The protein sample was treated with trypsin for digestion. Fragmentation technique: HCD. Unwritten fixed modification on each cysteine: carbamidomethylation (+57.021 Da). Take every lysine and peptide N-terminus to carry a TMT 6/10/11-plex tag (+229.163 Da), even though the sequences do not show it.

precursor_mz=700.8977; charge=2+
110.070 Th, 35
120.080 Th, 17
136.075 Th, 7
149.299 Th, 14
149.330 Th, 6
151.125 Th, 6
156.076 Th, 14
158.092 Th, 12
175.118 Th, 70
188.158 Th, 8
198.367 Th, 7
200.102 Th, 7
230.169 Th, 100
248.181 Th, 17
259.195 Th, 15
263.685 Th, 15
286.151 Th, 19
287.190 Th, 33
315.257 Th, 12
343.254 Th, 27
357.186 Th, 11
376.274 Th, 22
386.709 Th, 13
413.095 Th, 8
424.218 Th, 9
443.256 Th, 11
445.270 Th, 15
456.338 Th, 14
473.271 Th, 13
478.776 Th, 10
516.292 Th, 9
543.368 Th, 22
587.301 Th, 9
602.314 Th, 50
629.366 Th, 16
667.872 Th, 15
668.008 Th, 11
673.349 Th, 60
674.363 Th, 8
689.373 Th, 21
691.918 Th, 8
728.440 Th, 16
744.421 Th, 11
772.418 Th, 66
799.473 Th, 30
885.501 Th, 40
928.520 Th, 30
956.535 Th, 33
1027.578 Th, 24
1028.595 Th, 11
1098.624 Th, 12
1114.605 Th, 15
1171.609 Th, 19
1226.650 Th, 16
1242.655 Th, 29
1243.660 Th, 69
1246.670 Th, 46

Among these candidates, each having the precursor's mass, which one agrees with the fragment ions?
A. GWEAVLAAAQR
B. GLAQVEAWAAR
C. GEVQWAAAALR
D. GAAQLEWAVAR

Option A. b and y ions that find a matching peak: 17 for A, 4 for B, 4 for C and 4 for D.

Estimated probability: 99%
Fragment matches: y1+ +R at 175.12; y5+ at 516.29; y6+ +L at 629.37; y7+ +V at 728.44; y8+ +A at 799.47; y9+ +E at 928.52; y10+ +W at 1114.61; b1+ +G at 287.19; b2+ +W at 473.27; b3+ +E at 602.31; b4+ +A at 673.35; b5+ +V at 772.42; b6+ +L at 885.50; b7+ +A at 956.54; b8+ +A at 1027.58; b9+ +A at 1098.62; b10+ +Q at 1226.65; y1-NH3+ at 158.09; y2-NH3+ at 286.15; y3-NH3+ at 357.19; a1+ at 259.20; a2+ at 445.27; a5+ at 744.42; int AQ at 200.10; tag ion at 230.17